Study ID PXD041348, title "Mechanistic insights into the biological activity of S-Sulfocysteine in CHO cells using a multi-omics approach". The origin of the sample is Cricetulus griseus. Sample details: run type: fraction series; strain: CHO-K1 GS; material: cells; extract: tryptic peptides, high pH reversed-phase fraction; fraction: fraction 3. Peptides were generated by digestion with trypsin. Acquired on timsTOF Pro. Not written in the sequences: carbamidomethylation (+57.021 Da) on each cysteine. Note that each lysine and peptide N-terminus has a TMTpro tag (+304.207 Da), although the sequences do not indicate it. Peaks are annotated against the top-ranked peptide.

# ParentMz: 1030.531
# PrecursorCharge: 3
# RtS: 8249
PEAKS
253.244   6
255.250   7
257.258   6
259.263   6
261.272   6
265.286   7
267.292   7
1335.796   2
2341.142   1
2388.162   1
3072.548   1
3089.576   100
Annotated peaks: 2341.142 (y18), 1335.796 (b7), 2388.162 (b16), 3089.576 (precursor)
Best match: VDMVPGKPMCVESFSDYPPLGR
P(correct): 60%